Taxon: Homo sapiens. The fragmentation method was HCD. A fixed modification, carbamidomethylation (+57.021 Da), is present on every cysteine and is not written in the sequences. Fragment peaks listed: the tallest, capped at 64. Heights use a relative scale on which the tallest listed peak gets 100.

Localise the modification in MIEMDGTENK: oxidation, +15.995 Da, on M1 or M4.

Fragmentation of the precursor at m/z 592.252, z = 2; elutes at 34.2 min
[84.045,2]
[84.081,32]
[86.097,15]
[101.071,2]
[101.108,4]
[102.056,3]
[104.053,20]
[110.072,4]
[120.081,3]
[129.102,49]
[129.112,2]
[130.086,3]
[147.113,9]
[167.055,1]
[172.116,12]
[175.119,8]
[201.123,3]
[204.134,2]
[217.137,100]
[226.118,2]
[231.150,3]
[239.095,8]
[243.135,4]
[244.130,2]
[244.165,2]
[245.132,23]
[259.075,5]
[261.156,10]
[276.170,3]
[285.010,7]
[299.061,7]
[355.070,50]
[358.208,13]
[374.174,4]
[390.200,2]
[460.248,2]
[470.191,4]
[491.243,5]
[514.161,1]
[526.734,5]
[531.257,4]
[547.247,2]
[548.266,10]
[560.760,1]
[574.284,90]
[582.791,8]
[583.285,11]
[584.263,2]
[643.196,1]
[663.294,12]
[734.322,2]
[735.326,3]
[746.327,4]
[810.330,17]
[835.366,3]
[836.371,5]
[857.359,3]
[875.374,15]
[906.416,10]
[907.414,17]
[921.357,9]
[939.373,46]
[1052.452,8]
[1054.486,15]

b2 at 245.132, y7 at 810.330 and y8 at 939.373: consistent with M4, not with M1. Localized to M4: MIEM(ox)DGTENK.

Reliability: 99%
Fragment matches:
m/z 147.113: y1
m/z 261.156: y2
m/z 390.200: y3
m/z 491.243: y4
m/z 548.266: y5
m/z 663.294: y6
m/z 810.330: y7
m/z 939.373: y8
m/z 470.191: y8^2
m/z 1052.452: y9
m/z 526.734: y9^2
m/z 245.132: b2
m/z 374.174: b3
m/z 129.102: y1-H2O
m/z 130.086: y1-NH3
m/z 244.130: y2-NH3
m/z 746.327: y7-CH4SO
m/z 875.374: y8-CH4SO
m/z 921.357: y8-H2O
m/z 217.137: a2
m/z 243.135: internal-IE
m/z 84.045: immonium E-H2O
m/z 84.081: immonium K-NH3
m/z 86.097: immonium L/I
m/z 101.108: immonium K
m/z 102.056: immonium E
m/z 104.053: immonium M